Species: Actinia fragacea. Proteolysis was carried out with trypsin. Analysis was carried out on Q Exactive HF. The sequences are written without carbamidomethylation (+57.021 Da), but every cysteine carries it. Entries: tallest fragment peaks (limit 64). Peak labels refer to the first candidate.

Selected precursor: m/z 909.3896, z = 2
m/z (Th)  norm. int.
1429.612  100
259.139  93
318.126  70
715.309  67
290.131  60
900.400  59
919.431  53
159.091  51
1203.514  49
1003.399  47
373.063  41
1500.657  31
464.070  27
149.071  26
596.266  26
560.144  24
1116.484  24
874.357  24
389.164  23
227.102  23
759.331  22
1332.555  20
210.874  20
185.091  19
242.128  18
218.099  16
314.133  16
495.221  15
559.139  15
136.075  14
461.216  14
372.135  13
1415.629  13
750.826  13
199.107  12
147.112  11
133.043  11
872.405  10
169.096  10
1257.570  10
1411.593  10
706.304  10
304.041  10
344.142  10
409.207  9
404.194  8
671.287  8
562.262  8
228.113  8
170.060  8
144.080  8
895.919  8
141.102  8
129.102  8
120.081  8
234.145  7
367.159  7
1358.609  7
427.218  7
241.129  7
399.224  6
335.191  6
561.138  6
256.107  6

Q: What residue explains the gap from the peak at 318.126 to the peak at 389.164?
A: The observed gap, 71.038, agrees with the residue mass of alanine (A), 71.037.

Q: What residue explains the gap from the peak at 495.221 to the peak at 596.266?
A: The residue mass of threonine (T) is 101.048, which matches the gap of 101.045.

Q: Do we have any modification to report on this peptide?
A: Nope.

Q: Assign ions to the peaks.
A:
ion	m/z
y1 +K	147.112
y2 +S	234.145
y3 +T	335.191
y4 +C	495.221
y5 +T	596.266
y6 +Y	759.331
y7 +D	874.357
y8 +E	1003.399
y9 +I	1116.484
y10 +S	1203.514
y11 +E	1332.555
y12 +P	1429.612
y12²⁺	715.309
y13 +A	1500.657
y13²⁺	750.826
b2 +WM	318.126
b3 +A	389.164
y1-H2O	129.102
y12-H2O	1411.593
y12-H2O²⁺	706.304
a2	290.131
AP-CO internal	141.102
AP internal	169.096
PE-CO internal	199.107
PE internal	227.102
PES internal	314.133
PESI internal	427.218
PESIED internal	671.287
C(cam) immonium	133.043
Y immonium	136.075
W immonium	159.091

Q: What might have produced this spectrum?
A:
1. WMAPESIEDYTCTSK 0.99

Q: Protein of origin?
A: receptor protein-tyrosine kinase (LOC116295631, A0A6P8HVH2, Actinia tenebrosa), residues 801 to 815 (not unique: other genes encoding it, 1).

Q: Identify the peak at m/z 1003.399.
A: m/z 1003.399 represents y8, namely the last 8 residues (EDYTCTSK), charge 1+.

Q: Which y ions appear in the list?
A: y1, y2, y3, y4, y5, y6, y7, y8, y9, y10, y11, y12 and y13.